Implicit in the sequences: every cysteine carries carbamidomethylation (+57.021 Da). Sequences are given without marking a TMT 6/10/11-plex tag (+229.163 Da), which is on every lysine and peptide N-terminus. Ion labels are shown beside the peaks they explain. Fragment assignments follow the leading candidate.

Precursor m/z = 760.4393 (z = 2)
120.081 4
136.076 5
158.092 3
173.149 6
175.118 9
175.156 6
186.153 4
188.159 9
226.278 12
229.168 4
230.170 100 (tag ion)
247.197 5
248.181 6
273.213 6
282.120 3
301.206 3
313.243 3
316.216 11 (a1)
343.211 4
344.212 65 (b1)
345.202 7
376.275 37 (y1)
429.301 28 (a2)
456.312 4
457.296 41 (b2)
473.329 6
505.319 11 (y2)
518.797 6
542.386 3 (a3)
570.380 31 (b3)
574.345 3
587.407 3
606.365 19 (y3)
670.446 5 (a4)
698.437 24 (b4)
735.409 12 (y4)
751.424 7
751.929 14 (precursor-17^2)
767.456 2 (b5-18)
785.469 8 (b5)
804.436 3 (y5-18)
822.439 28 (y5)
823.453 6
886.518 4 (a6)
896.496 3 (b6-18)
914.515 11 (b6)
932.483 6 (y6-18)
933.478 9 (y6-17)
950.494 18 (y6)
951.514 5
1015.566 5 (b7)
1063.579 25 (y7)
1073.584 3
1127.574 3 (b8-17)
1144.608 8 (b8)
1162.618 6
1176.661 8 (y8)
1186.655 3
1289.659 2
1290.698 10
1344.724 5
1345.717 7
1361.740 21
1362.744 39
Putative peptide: NILQSETEK, probability 0.99
PTMs: only the fixed ones
Precursor error: -1.2 ppm
Matched intensity: 70%
Bond coverage: 8 of 8
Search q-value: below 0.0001
Taxon: Homo sapiens
Measured neutral mass: 1518.864 Da
Order not fixed by the main ion series: none

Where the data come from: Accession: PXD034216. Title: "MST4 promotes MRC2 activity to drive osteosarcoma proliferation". The sample under study is from Homo sapiens. Sample details: strain: SaOS-2; material: osteosarcoma cells; tmt mix: MST4 overexpression and empty vector control, three replicates each. Cleaved with trypsin. Precursors were fragmented using HCD; instrument: Orbitrap Fusion.